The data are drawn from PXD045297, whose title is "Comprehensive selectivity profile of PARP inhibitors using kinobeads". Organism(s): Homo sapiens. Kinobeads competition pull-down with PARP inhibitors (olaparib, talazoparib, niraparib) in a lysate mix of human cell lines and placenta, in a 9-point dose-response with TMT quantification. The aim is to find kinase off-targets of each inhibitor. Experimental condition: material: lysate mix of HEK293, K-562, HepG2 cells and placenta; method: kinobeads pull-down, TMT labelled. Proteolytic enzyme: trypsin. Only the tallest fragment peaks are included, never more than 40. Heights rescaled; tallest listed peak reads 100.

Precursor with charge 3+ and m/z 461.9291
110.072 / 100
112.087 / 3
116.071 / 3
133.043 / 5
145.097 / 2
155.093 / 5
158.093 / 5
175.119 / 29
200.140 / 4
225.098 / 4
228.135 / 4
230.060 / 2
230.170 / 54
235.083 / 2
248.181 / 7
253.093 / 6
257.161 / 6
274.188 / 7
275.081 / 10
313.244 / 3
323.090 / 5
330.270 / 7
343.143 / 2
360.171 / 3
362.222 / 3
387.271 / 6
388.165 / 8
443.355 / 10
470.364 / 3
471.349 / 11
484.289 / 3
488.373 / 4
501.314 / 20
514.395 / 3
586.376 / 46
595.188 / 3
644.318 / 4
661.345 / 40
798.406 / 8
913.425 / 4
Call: [TMT6plex]-KLDHC[Carbamidomethyl]NIVR [low]; K[TMT6plex]LDHC[Carbamidomethyl]NIVR [low]
Annotation, taking the likeliest candidate:
110.072  imm. H
112.087  imm. R-NH3
133.043  imm. C(cam)
158.093  y1-NH3
175.119  y1
200.140  NI-CO internal
225.098  DH-CO internal
228.135  NI internal
230.170  tag ion
253.093  DH internal
257.161  y2-NH3
274.188  y2
275.081  C[Carbamidomethyl]N internal
330.270  a1
362.222  b4(2+)
387.271  y3
388.165  C[Carbamidomethyl]NI internal
443.355  a2
471.349  b2
484.289  y4-NH3
501.314  y4
586.376  b3
644.318  y5-NH3
661.345  y5
798.406  y6
913.425  y7